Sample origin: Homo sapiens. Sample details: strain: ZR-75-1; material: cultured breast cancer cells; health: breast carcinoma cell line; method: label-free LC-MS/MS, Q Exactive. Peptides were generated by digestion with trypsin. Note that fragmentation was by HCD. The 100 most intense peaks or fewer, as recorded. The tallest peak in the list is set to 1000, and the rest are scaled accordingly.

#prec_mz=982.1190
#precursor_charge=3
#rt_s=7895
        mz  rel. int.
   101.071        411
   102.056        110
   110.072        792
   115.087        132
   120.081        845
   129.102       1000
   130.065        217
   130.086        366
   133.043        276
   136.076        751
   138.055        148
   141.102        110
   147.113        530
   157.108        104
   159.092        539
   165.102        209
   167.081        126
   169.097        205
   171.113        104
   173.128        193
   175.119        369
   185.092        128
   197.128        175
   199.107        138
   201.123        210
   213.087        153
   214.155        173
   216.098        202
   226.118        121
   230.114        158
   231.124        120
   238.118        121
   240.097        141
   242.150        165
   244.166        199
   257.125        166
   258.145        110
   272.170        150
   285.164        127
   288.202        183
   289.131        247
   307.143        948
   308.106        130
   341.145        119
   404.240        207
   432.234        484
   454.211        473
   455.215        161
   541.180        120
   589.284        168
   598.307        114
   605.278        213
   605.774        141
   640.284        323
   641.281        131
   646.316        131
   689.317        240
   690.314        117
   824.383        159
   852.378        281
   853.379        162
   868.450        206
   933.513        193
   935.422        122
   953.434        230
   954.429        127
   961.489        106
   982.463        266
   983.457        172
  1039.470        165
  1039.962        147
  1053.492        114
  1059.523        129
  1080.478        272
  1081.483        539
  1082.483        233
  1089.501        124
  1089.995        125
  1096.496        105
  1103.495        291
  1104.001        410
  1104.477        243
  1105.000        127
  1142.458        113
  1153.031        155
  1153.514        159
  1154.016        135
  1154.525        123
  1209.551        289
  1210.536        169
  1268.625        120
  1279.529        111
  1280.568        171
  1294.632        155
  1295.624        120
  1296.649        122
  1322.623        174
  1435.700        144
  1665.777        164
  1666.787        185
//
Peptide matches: {"RQFPC[Carbamidomethyl]YTQQILTEHC[Carbamidomethyl]NEVWFC[Carbamidomethyl]K": "confident, 99%"}
Chemical formula: C130H190N36O37S3 | Monoisotopic mass: 2943.3255 Da | Precursor error: +3.3 ppm | Explained intensity: 64% | Bond coverage: 16 of 21 | Taxon: Homo sapiens | Precursor neutral mass: 2943.335 Da
Peak annotations: y1-H2O = 129.102 | y2 = 307.143 | immonium F = 120.081 | immonium H = 110.072 | immonium Y = 136.076 | b8 = 1081.483 | immonium W = 159.092 | y1 = 147.113 | b3 = 432.234 | y3 = 454.211 | immonium Q = 101.071 | b17++ 13C = 1104.001 | y1-NH3 = 130.086 | y4 = 640.284 | b17++ = 1103.495 | b9 = 1209.551 | b6 = 852.378 | immonium C(cam) = 133.043 | y2-H2O = 289.131 | b5 = 689.317 | b8 13C = 1082.483 | b7 = 953.434 | b9++ = 605.278 | a3 = 404.240 | b13 13C = 1666.787 | b10 = 1322.623 | int(QI-CO) = 214.155 | int(QQ) = 257.125 | int(QI) = 242.150 | b13 = 1665.777 | b6 13C = 853.379 | y3 13C = 455.215 | b13-H2O++ = 824.383 | int(TQ) = 230.114 | b18++ = 1153.031 | a10 = 1294.632 | b11 = 1435.700 | b9++ 13C = 605.774 | int(FC[Carbamidomethyl]) = 308.106 | b2 = 285.164 | b7 13C = 954.429 | b7-H2O = 935.422 | a10 13C = 1295.624 | int(EHC[Carbamidomethyl]N) = 541.180 | b5 13C = 690.314 | a8 = 1053.492 | y8 = 1142.458 | y9 = 1279.529 | immonium E = 102.056